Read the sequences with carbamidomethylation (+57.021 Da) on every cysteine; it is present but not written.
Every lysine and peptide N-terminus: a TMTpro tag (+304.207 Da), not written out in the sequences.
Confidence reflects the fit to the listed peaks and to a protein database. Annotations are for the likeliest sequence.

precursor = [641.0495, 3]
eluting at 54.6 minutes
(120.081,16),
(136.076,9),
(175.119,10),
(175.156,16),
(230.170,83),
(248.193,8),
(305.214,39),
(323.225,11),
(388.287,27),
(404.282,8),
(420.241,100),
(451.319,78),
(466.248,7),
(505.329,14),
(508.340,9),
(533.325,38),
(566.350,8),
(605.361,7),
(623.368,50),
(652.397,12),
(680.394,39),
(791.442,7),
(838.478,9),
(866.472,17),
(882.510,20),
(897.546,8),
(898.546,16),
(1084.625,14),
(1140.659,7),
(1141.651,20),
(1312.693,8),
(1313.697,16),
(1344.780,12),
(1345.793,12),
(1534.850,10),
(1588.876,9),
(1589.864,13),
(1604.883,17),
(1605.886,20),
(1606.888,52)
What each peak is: 120.08: Imm-F; 305.21: whole tag; 420.24: b1+; 451.32: y1+; 505.33: a2+; 533.33: b2+; 566.35: y2+; 605.36: y3-H2O+; 623.37: y3+; 652.40: a3+; 680.39: b3+; 838.48: a4+; 866.47: b4+
First choice: DLFWKGDK, probability 99%
PTMs: only the fixed ones
Elemental formula: C72[13C]21H144N14[15N]6O22
Theoretical neutral mass: 1920.1291 Da
Precursor error: -1.2 ppm
Matched intensity: 49%
Cleavages seen: 7 of 7
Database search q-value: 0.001
Residues whose order the peaks leave open: none

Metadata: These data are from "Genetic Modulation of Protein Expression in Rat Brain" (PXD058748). The sample was taken from Rattus norvegicus. Conditions of this sample: material: whole brain. Digest: trypsin. MS/MS on Orbitrap Fusion, fragmentation by HCD.